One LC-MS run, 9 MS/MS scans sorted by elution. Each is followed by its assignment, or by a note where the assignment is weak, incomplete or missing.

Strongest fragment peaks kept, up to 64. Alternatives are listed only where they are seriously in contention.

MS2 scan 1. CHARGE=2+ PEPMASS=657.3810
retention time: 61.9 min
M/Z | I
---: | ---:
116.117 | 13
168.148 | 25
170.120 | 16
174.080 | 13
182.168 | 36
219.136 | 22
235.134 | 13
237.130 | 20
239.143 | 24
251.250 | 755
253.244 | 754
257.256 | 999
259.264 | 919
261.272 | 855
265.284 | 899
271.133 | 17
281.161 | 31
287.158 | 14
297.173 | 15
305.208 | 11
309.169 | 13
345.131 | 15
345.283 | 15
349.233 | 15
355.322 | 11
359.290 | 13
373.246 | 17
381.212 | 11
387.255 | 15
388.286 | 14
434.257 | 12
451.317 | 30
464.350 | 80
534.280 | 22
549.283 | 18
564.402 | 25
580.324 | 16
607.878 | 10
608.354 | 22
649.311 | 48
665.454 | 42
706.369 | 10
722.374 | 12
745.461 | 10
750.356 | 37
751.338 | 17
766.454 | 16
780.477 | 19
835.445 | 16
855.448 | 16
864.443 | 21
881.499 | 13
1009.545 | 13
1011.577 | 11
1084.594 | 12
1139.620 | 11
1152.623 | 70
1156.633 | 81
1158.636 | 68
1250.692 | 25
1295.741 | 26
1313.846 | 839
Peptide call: [TMTpro]-GGDDTLK[TMTpro]
Confidence in the match: very likely, 90%
Alternative assignments: none
Modifications: a TMTpro tag on the N-terminus and a TMTpro tag on K7; Monoisotopic mass: 1312.7484 Da; Share of listed intensity explained: 3%; Bonds covered: 4 of 6; From protein: WD repeat-containing protein 70 (Wdr70, G3HJV7)
Annotation: 451.317 is y1 | 534.280 is b3 | 564.402 is y2 | 649.311 is b4 | 665.454 is y3 | 750.356 is b5 | 780.477 is y4

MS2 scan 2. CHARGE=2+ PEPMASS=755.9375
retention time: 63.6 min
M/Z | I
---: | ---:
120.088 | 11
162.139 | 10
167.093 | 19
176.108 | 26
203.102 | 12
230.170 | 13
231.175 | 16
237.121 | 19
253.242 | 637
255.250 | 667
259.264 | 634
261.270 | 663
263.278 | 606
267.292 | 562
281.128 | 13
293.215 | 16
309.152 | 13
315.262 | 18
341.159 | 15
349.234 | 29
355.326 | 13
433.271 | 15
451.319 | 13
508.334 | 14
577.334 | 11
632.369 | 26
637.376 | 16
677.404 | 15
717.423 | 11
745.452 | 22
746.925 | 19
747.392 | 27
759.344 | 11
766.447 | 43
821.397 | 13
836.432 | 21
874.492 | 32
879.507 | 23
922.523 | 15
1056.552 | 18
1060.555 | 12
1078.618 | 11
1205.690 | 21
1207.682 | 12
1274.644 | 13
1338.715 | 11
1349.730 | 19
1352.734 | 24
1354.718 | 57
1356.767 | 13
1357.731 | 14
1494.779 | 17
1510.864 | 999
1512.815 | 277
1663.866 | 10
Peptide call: [TMTpro]-QAQLEEGK[TMTpro]
Confidence in the match: very likely, 90%
Alternative assignments: none
Modifications: a TMTpro tag on the N-terminus and a TMTpro tag on K8; Monoisotopic mass: 1509.8648 Da; Share of listed intensity explained: 20%; Bonds covered: 6 of 7; From protein: Pre-mRNA-splicing factor ISY1 homolog (Isy1, G3HID7)
Annotation: 433.271 is b1 | 451.319 is y1 | 508.334 is y2 | 632.369 is b3 | 637.376 is y3 | 745.452 is b4 | 746.925 is p-H2O++ | 874.492 is b5 | 879.507 is y5 | 1060.555 is b7 | 1078.618 is y7 | 1510.864 is p

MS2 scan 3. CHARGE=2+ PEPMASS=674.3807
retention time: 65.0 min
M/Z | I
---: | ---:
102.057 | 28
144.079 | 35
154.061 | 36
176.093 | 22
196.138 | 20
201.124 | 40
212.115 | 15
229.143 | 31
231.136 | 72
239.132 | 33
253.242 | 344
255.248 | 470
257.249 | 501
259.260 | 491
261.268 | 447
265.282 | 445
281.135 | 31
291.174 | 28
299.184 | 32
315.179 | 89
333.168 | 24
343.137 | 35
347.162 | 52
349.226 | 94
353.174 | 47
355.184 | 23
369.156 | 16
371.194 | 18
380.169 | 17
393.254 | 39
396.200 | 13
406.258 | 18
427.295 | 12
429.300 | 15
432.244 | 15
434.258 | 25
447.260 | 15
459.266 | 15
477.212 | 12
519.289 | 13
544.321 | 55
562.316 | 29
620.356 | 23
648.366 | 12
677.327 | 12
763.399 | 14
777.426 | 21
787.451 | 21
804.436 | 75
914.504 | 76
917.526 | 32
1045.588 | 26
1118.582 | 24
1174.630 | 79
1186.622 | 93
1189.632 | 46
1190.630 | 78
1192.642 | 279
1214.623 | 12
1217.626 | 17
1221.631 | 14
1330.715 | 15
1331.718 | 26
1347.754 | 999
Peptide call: [TMTpro]-EQLELQQR
Confidence in the match: very likely, 90%
Alternative assignments: none
Modifications: a TMTpro tag on the N-terminus; Monoisotopic mass: 1346.7479 Da; Share of listed intensity explained: 23%; Bonds covered: 5 of 7
Annotation: 406.258 is a1 | 434.258 is b1 | 544.321 is y4 | 562.316 is b2 | 804.436 is b4 | 914.504 is y7 | 917.526 is b5 | 1045.588 is b6 | 1347.754 is p

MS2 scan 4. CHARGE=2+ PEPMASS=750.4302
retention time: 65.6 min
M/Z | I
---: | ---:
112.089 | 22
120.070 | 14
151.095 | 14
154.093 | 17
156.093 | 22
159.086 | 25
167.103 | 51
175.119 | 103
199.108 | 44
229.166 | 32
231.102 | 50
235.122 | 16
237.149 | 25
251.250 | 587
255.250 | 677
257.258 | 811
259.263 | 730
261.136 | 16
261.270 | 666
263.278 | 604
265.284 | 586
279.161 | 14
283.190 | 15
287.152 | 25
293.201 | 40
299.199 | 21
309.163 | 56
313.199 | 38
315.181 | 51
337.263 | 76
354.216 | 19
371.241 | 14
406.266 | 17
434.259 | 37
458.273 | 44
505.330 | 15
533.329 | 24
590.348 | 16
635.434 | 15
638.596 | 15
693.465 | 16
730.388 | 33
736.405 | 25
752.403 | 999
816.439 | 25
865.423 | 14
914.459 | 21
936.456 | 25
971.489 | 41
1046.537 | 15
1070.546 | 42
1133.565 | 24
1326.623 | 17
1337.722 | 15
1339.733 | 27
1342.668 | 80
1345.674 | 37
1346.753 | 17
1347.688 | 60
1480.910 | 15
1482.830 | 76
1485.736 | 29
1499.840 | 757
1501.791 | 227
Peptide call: [TMTpro]-SNTEEALK[TMTpro]
Confidence in the match: toss-up, 45%
Alternative assignments: another sequence or form - toss-up, 55%
Annotation: 635.434 is y3 | 865.423 is b5 | 936.456 is b6

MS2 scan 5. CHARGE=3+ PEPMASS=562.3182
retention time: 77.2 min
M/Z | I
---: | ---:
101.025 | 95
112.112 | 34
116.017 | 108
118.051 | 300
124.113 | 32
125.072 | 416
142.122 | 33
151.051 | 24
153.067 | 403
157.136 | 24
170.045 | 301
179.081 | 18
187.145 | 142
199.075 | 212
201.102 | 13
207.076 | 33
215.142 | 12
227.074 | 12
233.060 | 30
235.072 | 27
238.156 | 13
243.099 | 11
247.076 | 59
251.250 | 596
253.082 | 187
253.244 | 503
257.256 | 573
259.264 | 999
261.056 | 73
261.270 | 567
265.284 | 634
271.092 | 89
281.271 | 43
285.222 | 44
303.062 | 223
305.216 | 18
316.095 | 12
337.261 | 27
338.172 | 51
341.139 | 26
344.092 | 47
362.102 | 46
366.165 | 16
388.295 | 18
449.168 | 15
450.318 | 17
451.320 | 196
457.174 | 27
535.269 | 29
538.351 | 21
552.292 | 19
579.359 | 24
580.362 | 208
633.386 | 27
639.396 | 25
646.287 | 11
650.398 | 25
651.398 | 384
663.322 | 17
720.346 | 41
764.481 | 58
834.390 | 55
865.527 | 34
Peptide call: [TMTpro]-DDQGNVLTSK[TMTpro]
Confidence in the match: very likely, 90%
Alternative assignments: none
Modifications: a TMTpro tag on the N-terminus and a TMTpro tag on K10; Monoisotopic mass: 1683.9289 Da; Share of listed intensity explained: 5%; Bonds covered: 7 of 9; From protein: Aldose reductase-related protein 2 (AKR1B8, O08782)
Annotation: 305.216 is cleaved tag | 451.320 is y1 | 535.269 is b2 | 538.351 is y2 | 639.396 is y3 | 663.322 is b3 | 720.346 is b4 | 834.390 is b5

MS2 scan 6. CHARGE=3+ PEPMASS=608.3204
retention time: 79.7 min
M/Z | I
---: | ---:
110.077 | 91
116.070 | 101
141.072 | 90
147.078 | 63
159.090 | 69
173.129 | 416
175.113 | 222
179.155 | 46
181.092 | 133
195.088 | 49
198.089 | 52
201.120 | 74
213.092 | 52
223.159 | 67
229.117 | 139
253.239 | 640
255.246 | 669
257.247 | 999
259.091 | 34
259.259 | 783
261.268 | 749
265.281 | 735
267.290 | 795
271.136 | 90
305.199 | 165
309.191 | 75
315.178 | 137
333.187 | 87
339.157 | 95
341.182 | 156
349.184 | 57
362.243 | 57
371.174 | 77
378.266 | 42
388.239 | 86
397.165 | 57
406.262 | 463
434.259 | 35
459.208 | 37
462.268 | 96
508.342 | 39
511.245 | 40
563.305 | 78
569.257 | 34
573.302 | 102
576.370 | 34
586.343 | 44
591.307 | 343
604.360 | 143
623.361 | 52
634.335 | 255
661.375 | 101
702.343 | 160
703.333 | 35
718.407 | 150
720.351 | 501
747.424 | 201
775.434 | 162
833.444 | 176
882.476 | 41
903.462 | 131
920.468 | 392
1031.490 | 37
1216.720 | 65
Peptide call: [TMTpro]-TPTGGGQSLEELSSR
Confidence in the match: near certain, 99%
Alternative assignments: none
Modifications: a TMTpro tag on the N-terminus; Monoisotopic mass: 1821.9393 Da; Share of listed intensity explained: 25%; Bonds covered: 11 of 14
Annotation: 349.184 is y3 | 378.266 is a1 | 406.262 is b1 | 459.208 is internal SLEE | 462.268 is y4 | 573.302 is y5-H2O | 576.370 is a3 | 586.343 is b3-H2O | 591.307 is y5 | 604.360 is b3 | 661.375 is b4 | 702.343 is y6-H2O | 703.333 is y6-NH3 | 718.407 is b5 | 720.351 is y6 | 775.434 is b6 | 833.444 is y7 | 920.468 is y8 | 1031.490 is y9-NH3

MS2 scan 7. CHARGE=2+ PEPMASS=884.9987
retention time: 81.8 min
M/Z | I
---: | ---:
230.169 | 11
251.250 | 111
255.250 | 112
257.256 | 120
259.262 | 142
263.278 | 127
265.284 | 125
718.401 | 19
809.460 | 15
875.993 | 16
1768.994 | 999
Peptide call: [TMTpro]-QVADLETQEK[TMTpro]
Confidence in the match: toss-up, 60%
Alternative assignments: another sequence or form - toss-up, 40%
Annotation: 718.401 is b4 | 809.460 is y4 | 875.993 is p-H2O++ | 1768.994 is p

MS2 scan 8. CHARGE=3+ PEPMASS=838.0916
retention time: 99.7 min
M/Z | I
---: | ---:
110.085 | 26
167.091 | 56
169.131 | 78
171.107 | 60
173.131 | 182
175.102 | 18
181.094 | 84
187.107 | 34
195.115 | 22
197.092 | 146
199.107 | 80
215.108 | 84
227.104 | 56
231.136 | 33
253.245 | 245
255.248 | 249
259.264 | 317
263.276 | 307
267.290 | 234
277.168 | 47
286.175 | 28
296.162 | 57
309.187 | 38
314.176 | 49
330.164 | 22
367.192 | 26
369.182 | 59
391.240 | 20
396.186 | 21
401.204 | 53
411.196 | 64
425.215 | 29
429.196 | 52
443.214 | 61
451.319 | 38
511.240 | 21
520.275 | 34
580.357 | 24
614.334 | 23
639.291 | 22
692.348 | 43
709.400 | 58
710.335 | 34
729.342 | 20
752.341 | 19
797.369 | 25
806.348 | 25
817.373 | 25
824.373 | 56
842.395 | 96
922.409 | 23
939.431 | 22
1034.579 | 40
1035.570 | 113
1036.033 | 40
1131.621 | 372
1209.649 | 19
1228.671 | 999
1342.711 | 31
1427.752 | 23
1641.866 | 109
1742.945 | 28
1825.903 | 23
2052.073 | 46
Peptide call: [Acetyl]-ATVEPETTPTTNPPPVEEEK[TMTpro]
Confidence in the match: near certain, 99%
Alternative assignments: none
Modifications: acetylation on the N-terminus and a TMTpro tag on K20; Monoisotopic mass: 2511.2553 Da; Share of listed intensity explained: 43%; Bonds covered: 11 of 19; From protein: Uncharacterized protein (A0A8C2LAQ7)
Annotation: 187.107 is a2 | 197.092 is b2-H2O | 286.175 is a3 | 296.162 is b3-H2O | 314.176 is b3 | 330.164 is internal TVE | 401.204 is internal TTPT | 429.196 is internal PETT | 443.214 is b4 | 451.319 is y1 | 520.275 is internal PPPVE | 580.357 is y2 | 709.400 is y3 | 752.341 is b7-H2O | 1034.579 is y6 | 1131.621 is y7 | 1228.671 is y8 | 1342.711 is y9 | 1641.866 is y12 | 1742.945 is y13 | 2052.073 is y16-H2O

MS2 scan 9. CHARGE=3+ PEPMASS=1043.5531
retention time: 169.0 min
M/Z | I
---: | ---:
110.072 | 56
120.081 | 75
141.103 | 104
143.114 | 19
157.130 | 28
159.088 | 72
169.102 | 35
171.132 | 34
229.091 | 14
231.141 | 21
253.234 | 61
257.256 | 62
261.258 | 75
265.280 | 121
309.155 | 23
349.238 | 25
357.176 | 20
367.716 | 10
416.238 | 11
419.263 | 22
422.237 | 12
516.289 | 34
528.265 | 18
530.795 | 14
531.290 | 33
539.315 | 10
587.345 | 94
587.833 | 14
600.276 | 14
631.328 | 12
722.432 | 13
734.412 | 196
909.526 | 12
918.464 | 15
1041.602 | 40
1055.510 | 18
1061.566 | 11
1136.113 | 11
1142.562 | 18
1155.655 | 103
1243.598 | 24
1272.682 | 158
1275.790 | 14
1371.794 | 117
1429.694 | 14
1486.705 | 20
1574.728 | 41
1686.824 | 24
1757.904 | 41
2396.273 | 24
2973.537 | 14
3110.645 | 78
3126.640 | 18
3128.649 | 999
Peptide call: [TMTpro]-NPAFPAGTIVVALSGWTSHSISDGNGLR
Confidence in the match: very likely, 90%
Alternative assignments: none
Modifications: a TMTpro tag on the N-terminus; Monoisotopic mass: 3127.6375 Da; Share of listed intensity explained: 59%; Bonds covered: 13 of 27
Annotation: 110.072 is imm H | 120.081 is imm F | 229.091 is internal GNG | 419.263 is b1 | 516.289 is y5 | 528.265 is y10++ | 539.315 is internal PAGTIV | 587.345 is b3 | 631.328 is y6 | 734.412 is b4 | 918.464 is y9 | 1055.510 is y10 | 1142.562 is y11 | 1155.655 is b9-H2O | 1243.598 is y12 | 1371.794 is b11 | 1429.694 is y13 | 1486.705 is y14 | 1686.824 is y16 | 3128.649 is p

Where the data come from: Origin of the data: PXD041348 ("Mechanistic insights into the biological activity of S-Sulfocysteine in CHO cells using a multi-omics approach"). Species sampled: Cricetulus griseus. Sample details: run type: fraction series; strain: CHO-K1 GS; material: cells; extract: tryptic peptides, high pH reversed-phase fraction; fraction: fraction 1. Enzyme used for proteolysis: trypsin. Which instrument? timsTOF Pro.